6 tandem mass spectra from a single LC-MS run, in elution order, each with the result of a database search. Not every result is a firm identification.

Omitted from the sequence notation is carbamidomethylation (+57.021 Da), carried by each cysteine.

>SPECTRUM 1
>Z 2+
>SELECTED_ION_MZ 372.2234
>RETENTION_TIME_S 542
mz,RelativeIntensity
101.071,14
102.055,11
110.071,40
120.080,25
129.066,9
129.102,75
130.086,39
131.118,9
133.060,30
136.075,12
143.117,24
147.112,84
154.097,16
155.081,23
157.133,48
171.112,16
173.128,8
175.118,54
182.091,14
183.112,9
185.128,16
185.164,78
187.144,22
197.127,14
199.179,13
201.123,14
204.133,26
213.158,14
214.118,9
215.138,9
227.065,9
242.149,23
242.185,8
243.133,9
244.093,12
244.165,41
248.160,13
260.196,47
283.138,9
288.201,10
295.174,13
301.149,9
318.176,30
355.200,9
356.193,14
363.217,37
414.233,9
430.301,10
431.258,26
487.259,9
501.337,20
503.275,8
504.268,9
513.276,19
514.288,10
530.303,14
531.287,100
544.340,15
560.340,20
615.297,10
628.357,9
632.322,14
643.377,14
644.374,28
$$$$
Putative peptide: QALLNGK, good, 95%
Identified fragments: 147.112 y1 +K, 204.133 y2 +G, 318.176 y3 +N, 431.258 y4 +L, 544.340 y5 +L, 129.102 y1-H2O, 130.086 y1-NH3, 301.149 y3-NH3, 414.233 y4-NH3, 182.091 b2-H2O, 295.174 b3-H2O, 101.071 a1, 363.217 p-H2O++

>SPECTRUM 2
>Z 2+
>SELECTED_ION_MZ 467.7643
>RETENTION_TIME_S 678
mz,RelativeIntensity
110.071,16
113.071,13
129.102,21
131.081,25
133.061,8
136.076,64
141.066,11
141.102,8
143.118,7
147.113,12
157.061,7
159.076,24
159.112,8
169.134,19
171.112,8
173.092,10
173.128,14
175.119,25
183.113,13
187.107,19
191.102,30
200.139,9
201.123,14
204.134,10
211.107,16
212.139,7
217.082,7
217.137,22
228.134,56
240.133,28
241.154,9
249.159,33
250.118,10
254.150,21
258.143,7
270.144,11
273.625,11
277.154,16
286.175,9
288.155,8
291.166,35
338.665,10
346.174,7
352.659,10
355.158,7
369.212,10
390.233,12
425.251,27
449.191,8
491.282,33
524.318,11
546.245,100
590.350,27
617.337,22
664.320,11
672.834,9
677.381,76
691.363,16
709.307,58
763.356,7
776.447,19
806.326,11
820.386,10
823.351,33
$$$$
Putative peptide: VSASMRRK, tentative, 45%
Identified fragments: 147.113 y1 +K, 590.350 y4 +MRR, 677.381 y5 +S, 187.107 b2 +VS, 258.143 b3 +A, 129.102 y1-H2O, 240.133 b3-H2O, 159.112 a2

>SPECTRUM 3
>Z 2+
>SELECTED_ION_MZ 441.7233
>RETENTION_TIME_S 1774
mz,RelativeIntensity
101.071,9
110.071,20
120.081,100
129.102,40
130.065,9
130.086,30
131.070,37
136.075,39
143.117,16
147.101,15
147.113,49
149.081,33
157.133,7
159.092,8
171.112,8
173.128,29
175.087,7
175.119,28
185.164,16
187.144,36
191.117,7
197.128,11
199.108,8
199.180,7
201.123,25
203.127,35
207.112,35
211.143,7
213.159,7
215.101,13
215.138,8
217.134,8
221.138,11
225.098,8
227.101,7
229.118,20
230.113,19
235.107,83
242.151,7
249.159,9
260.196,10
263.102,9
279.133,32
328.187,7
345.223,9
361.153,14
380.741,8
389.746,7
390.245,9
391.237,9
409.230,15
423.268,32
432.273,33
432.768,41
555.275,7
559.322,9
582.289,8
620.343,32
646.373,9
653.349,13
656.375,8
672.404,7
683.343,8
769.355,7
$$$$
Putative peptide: no confident match

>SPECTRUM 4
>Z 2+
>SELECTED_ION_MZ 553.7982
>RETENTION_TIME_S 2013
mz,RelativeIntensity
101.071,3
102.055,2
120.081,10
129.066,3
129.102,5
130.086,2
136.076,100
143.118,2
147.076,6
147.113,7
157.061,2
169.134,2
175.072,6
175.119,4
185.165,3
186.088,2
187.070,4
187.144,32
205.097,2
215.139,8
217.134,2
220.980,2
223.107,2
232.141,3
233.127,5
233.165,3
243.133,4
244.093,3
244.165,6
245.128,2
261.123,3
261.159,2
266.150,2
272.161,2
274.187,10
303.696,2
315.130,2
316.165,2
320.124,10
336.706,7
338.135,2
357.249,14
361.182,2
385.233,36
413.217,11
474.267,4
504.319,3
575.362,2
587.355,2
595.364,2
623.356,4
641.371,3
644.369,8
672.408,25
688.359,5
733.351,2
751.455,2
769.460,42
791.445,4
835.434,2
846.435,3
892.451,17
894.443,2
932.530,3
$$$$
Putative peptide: SSYPPAFPLK, good, 90%
Identified fragments: 147.113 y1 +K, 357.249 y3 +PL, 504.319 y4 +F, 575.362 y5 +A, 672.408 y6 +P, 336.706 y6++, 769.460 y7 +P, 385.233 y7++, 932.530 y8 +Y, 175.072 b2 +SS, 338.135 b3 +Y, 129.102 y1-H2O, 130.086 y1-NH3, 157.061 b2-H2O, 320.124 b3-H2O, 147.076 a2, 217.134 FP-CO internal, 233.127 YP-CO internal, 245.128 FP internal, 261.123 YP internal, 266.150 PPA internal, 316.165 PAF internal, 413.217 PPAF internal, 623.356 PPAFPL internal, 120.081 Imm-F, 136.076 Imm-Y

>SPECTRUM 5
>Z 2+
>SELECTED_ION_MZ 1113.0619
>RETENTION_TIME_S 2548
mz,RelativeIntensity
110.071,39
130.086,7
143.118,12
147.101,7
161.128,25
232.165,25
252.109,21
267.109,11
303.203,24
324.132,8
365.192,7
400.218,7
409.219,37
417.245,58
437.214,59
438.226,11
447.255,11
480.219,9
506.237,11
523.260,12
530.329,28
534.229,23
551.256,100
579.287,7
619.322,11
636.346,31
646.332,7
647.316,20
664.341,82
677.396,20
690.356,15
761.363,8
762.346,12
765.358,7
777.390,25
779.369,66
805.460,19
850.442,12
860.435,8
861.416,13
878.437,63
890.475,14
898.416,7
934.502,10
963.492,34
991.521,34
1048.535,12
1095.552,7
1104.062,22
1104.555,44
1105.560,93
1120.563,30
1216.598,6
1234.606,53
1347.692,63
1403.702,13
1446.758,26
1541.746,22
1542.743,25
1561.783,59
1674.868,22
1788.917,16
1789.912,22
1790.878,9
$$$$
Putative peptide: unassigned

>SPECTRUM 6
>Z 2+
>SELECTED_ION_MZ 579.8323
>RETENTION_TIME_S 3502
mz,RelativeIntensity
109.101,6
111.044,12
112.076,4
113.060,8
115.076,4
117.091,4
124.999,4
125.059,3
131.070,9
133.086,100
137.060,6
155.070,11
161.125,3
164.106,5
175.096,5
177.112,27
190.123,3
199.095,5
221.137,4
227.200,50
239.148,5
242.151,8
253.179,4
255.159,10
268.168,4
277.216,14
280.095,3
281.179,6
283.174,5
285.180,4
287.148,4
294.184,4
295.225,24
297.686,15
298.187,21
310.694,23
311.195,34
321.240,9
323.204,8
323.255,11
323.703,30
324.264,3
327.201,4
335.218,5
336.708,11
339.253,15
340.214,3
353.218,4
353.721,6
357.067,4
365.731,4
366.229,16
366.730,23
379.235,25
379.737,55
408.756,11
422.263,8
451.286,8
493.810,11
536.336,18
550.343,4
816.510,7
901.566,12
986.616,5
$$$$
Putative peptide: no peptide assigned

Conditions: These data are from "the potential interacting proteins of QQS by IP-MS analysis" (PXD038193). The biological source of the sample is Arabidopsis thaliana. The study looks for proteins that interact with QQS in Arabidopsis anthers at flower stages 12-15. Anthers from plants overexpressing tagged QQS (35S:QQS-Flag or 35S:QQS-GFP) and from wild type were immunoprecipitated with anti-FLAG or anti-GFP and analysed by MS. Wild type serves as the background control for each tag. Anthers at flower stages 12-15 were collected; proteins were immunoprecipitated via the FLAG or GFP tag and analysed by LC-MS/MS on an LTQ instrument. Sample details: material: anthers; time: flower stage 12-15; genotype: wild type; extract: anti-FLAG immunoprecipitation. The digestion used trypsin. The mass spectrometer used was LTQ, with HCD as the fragmentation method.